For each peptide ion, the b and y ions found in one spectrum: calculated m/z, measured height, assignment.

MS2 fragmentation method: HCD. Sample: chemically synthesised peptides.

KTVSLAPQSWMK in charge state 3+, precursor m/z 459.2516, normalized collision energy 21
147.113	2	y1
278.153	1	y2
300.689	4	b6(2+)
388.692	100	y6(2+)
416.250	4	b4
424.210	6	y7(2+)
464.233	1	y3
529.334	45	b5
551.265	10	y4
600.372	36	b6
679.323	7	y5
776.376	50	y6
847.413	2	y7

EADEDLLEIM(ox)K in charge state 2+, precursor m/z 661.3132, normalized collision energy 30
147.113	30	y1
201.087	22	b2
294.148	63	y2
316.114	13	b3
407.232	59	y3
445.157	5	b4
536.275	95	y4
560.183	6	b5
649.359	100	y5
673.268	7	b6
762.443	53	y6
786.352	3	b7
877.470	69	y7
915.394	4	b8
1006.513	24	y8
1121.539	49	y9
1192.577	6	y10

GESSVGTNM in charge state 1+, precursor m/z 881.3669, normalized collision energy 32
187.071	94	b2
264.101	100	y2
274.103	79	b3
361.135	28	b4
365.149	21	y3
422.170	26	y4
460.204	35	b5
521.239	28	y5
618.273	16	b7

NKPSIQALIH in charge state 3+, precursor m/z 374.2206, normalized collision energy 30
156.077	100	y1
191.626	2	y3(2+)
227.145	2	y4(2+)
243.145	13	b2
269.161	33	y2
340.198	1	b3
382.245	13	y3
427.230	32	b4
439.758	1	y8(2+)
453.282	19	y4
540.314	11	b5
581.341	4	y5
781.457	2	y7